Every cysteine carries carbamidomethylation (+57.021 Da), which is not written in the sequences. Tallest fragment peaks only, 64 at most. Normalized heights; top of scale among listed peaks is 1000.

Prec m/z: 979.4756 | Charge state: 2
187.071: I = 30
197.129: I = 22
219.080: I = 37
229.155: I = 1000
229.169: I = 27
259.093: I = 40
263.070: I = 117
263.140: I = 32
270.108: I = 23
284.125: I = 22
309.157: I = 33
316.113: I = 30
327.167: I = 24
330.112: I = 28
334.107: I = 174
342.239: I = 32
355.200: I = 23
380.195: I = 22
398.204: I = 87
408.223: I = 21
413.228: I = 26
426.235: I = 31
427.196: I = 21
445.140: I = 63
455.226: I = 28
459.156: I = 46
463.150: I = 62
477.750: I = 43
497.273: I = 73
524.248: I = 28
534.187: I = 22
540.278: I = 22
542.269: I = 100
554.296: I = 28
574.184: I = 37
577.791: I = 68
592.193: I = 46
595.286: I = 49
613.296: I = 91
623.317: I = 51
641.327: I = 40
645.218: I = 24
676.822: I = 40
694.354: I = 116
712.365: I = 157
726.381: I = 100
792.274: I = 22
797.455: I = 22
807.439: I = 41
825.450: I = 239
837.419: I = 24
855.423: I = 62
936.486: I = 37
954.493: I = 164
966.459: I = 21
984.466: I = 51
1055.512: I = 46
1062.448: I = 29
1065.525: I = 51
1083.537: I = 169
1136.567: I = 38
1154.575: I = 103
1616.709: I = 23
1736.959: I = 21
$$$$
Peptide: VPASAAGSAIEEAM[Oxidation]DAEIPL, confident
Modified residues: oxidation on M14
Chemical formula: C83H136N20O32S
Monoisotopic mass: 1956.9350 Da
Organism: Caenorhabditis elegans
Measured neutral mass: 1956.937 Da
Order not shown by the fragments: V1-P2, A3-S4, M14-E17, P19-L20
Peak identities:
mz,ion
229.155,y2
342.239,y3
197.129,b2
355.200,b4
426.235,b5
497.273,b6
554.296,b7
641.327,b8
712.365,b9
825.450,b10
954.493,b11
1083.537,b12
1154.575,b13
1616.709,b17
408.223,b5-H2O
623.317,b8-H2O
694.354,b9-H2O
807.439,b10-H2O
936.486,b11-H2O
1065.525,b12-H2O
1136.567,b13-H2O
797.455,a10
187.071,internal-DA
219.080,internal-AM[Oxidation]
259.093,internal-EE
263.070,internal-M[Oxidation]D
316.113,internal-DAE
327.167,internal-PASA
334.107,internal-AM[Oxidation]D
398.204,internal-PASAA
455.226,internal-PASAAG
463.150,internal-EAM[Oxidation]D

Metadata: The sample comes from Caenorhabditis elegans. Experimental condition: strain: syp-4::ha(ie29); gfp::cosa-1(meIs8); genotype: HA-tagged SYP-4, GFP-tagged COSA-1; material: meiotic nuclei from germline; time: young adult (48 hours after L1); medium: peptone-enriched nematode growth medium with E. coli OP50; treatment: bait: anti-HA antibody (SYP-4::HA); extract: anti-HA immunoprecipitation, in-gel digestion. Cleaved with chymotrypsin.